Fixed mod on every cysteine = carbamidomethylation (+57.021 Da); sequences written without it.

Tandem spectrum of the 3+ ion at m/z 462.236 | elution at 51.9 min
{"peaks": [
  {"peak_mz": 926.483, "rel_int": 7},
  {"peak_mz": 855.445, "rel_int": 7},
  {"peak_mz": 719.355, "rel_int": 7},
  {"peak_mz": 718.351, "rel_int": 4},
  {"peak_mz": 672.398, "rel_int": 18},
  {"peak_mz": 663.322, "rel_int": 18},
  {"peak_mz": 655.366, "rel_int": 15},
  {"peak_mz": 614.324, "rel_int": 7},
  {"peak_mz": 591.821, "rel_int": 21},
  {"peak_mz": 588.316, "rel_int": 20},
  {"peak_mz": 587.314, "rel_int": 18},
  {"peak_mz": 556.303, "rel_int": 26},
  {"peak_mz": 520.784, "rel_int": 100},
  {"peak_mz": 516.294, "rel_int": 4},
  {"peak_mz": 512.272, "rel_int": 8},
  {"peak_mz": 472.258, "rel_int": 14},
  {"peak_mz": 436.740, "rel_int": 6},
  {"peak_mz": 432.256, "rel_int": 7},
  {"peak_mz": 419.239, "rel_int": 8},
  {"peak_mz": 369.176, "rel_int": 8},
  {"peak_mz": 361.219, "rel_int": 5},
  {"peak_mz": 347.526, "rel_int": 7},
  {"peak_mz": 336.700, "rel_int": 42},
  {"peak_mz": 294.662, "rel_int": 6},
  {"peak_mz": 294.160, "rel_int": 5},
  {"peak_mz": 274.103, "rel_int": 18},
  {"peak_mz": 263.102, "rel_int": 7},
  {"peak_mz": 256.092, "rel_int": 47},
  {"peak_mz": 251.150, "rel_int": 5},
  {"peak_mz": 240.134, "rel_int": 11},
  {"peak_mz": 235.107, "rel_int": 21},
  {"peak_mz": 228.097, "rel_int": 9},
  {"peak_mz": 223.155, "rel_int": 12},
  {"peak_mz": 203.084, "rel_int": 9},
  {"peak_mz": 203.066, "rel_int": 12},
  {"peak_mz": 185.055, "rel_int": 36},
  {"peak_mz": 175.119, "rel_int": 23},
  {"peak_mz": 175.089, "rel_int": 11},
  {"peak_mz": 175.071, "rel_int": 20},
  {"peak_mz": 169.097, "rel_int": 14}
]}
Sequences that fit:
* DSAAPAAEPRPFR: almost certain, 99%
Modified residues: none
Chemical formula: C60H93N19O19
Calculated mass: 1383.6895 Da
Bond coverage: 8 of 12
From protein: ATP-dependent RNA helicase, DEAD/DEAH box family (SPO3833, Q5LLT8)
Protein positions: 558-570
Species: Ruegeria pomeroyi
Observed mass: 1383.686 Da
Fragment assignments: 169.097 = int(AP), 175.071 = a2, 175.119 = y1, 185.055 = b2-H2O, 203.066 = b2, 240.134 = int(AAP), 256.092 = b3-H2O, 274.103 = b3, 336.700 = y5 2+, 369.176 = int(PAAE), 419.239 = y3, 436.740 = y7 2+, 472.258 = y8 2+, 512.272 = y9-NH3 2+, 520.784 = y9 2+, 556.303 = y10 2+, 591.821 = y11 2+, 655.366 = y5-NH3, 672.398 = y5, 855.445 = y7-NH3, 926.483 = y8-NH3

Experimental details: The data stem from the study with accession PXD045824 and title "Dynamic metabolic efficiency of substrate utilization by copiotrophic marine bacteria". Species in the dataset: Alteromonas macleodii and Ruegeria pomeroyi DSS-3. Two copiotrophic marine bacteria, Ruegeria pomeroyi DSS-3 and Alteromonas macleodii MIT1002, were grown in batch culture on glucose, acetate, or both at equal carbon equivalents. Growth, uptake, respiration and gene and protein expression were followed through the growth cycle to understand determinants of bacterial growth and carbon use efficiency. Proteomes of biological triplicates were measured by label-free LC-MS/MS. Recorded for this sample: strain: DSS-3; material: cells; medium: acetate. Proteins were cut into peptides with trypsin. Instrument for these spectra: Orbitrap Fusion.